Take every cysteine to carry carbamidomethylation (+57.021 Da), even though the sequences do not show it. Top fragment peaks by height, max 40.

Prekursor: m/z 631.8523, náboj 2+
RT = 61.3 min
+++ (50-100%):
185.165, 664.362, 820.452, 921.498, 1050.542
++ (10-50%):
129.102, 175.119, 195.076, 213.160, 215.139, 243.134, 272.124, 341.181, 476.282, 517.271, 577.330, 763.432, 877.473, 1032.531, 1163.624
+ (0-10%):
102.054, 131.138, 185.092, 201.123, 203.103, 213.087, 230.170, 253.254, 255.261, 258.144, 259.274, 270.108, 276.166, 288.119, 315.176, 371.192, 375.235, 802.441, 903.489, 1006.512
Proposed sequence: VLETGVSTTVTR
Estimated probability: 99%
Calculated monoisotopic mass: 1261.6878 Da
Error: +1.8 ppm
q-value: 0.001
Protein: Uncharacterized protein (MGAL_10B067178, A0A8B6BNE8)
Position in protein: 106-117
Species: Mytilus galloprovincialis
Identified fragments: 102.054 is imm. E, 175.119 is y_1, 185.092 is int. TT-H2O, 185.165 is a_2, 201.123 is int. TV, 203.103 is int. TT, 213.160 is b_2, 215.139 is int. LE-CO, 243.134 is int. LE, 258.144 is int. TGV, 270.108 is int. ETG-H2O, 276.166 is y_2, 288.119 is int. ETG, 375.235 is y_3, 476.282 is y_4, 577.330 is y_5, 664.362 is y_6, 763.432 is y_7, 802.441 is y_8-H2O, 820.452 is y_8, 903.489 is y_9-H2O, 921.498 is y_9, 1032.531 is y_10-H2O, 1050.542 is y_10, 1163.624 is y_11

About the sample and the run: This sample is of Mytilus galloprovincialis origin. The proteins underwent trypsin digestion. Spectra from LTQ Orbitrap Elite.